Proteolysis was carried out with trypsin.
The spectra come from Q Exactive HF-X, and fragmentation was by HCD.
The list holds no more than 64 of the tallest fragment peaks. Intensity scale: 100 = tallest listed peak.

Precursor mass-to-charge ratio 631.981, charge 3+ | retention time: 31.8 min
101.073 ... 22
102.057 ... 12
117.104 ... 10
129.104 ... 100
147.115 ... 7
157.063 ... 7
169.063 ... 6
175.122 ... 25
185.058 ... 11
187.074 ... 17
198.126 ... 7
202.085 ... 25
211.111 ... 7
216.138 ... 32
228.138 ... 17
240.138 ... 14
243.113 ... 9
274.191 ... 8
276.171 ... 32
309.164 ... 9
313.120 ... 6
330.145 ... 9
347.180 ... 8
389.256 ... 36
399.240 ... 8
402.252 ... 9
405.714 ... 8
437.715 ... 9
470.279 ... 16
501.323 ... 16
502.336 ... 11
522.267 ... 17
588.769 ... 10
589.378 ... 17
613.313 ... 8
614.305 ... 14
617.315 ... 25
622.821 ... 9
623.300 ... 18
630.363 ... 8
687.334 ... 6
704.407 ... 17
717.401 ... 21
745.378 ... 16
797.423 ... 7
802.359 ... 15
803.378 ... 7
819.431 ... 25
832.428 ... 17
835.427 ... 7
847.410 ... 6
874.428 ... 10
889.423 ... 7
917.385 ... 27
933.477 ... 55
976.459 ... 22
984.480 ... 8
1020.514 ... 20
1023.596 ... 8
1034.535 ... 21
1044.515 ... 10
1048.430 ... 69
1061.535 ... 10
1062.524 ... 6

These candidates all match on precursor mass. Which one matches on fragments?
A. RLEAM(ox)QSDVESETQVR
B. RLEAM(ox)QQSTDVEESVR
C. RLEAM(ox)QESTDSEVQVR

Candidate C: RLEAM(ox)QESTDSEVQVR. How many b and y ions does each candidate match? 8 for A, 7 for B and 14 for C.

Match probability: 0.99
Interpreted peaks: 175.122 (y1+), 274.191 (y2+), 402.252 (y3+), 501.323 (y4+), 630.363 (y5+), 717.401 (y6+), 832.428 (y7+), 933.477 (y8+), 1020.514 (y9+), 399.240 (b3+), 470.279 (b4+), 617.315 (b5+), 309.164 (b5++), 745.378 (b6+), 874.428 (b7+), 437.715 (b7++), 802.359 (b14-NH3++), 101.073 (imm Q), 102.057 (imm E)